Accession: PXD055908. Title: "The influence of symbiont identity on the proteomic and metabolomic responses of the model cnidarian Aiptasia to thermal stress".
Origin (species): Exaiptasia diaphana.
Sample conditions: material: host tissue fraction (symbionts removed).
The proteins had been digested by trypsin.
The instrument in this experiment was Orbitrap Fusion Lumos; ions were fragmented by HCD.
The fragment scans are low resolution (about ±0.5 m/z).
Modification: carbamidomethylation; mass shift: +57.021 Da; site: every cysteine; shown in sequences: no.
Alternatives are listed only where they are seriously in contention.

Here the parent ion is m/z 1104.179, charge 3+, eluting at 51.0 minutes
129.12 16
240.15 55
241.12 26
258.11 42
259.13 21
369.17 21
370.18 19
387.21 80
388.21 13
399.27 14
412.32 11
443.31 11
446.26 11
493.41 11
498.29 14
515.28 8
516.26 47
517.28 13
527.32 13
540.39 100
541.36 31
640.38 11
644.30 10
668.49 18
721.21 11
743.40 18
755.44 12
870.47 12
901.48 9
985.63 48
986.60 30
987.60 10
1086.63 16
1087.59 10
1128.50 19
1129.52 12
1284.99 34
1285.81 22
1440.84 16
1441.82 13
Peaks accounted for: y1-H2O or y2-H2O++ = 129.12, b2-H2O = 240.15, b2 = 258.11, b3-H2O = 369.17, b3 = 387.21, b3 13C = 388.21, y4 = 443.31, y9++ = 493.41, b4-H2O = 498.29, b4 = 516.26, b4 13C = 517.28, y5 = 540.39, y5 13C = 541.36, b5 = 644.30, y6 = 668.49, y13++ = 721.21, b6 = 743.40, y8-H2O = 870.47, y9 = 985.63, y9 13C = 986.60, y10 = 1086.63, y10 13C = 1087.59, y23++ = 1284.99, y13 = 1440.84, y13 13C = 1441.82
Top candidate: (+42.01)-SQEEQVPSVDQIDDEEPEQTPGYKPPAQK (high, 90%)
PTMs: acetylation on the N-terminus
Elemental formula: C141H216N36O56
Theoretical neutral mass: 3309.5161 Da
Matched intensity: 76%
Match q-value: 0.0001
Taxon: Exaiptasia diaphana